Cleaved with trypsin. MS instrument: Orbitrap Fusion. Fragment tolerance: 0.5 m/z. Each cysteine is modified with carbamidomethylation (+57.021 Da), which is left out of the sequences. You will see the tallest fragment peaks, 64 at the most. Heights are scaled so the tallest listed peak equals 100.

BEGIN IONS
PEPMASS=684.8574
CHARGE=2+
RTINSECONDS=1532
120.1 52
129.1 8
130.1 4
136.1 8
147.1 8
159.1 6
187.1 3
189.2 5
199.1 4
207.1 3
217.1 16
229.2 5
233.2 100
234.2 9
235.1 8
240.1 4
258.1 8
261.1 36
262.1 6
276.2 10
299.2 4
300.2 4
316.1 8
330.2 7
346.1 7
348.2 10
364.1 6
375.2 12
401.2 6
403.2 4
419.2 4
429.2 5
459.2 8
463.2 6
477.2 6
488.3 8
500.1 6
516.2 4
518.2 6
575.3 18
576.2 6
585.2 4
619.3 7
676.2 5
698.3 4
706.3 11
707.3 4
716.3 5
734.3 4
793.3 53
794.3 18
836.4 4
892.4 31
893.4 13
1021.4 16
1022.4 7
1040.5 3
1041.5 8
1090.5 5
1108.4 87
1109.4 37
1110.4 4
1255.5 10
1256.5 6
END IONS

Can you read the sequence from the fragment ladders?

Precursor (2+) at m/z 684.8574: neutral mass 1367.700 Da.

y ladder (C-terminus first), start = water + proton (19.018):
y1 147.1: +128.1 = K/Q
y2 276.2: +129.1 = E
y3 375.2: +99.0 = V
y4 488.3: +113.1 = L/I
y5 575.3: +87.0 = S
y6 706.3: +131.0 = M
y7 793.3: +87.0 = S
y8 892.4: +99.1 = V
y9 1021.4: +129.0 = E
y10 1108.4: +87.0 = S
y11 1255.5: +147.1 = F
Beyond the last y ion, up to the whole peptide (MH+): 113.2 = L/I

b ions in order from the N-terminus, measured from a proton (1.007):
b2 261.1: +260.1 = a gap that could be E + M, or F + L/I, or L/I + M(+15.99), or P + Y
b3 348.2: +87.1 = S
b4 477.2: +129.0 = E
b5 576.2: +99.0 = V

The matching sequence is IFSEVSMSLVEK, which has a calculated mass of 1367.701 Da. Caveat: nothing in these steps tells L from I or K from Q.

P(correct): 0.99
Explained peaks:
F immonium: 120.1
y1-H2O: 129.1
y1: 147.1
a2: 233.2
y2-H2O: 258.1
b2: 261.1
y2: 276.2
b3-H2O: 330.2
b3: 348.2
y3: 375.2
b4-H2O: 459.2
b4: 477.2
y4: 488.3
y5: 575.3
b5: 576.2
y6: 706.3
y6 M+1: 707.3
y7: 793.3
y8: 892.4
y8 M+1: 893.4
y9: 1021.4
y9 M+1: 1022.4
y10-H2O: 1090.5
y10: 1108.4
y10 M+1: 1109.4
y11: 1255.5
y11 M+1: 1256.5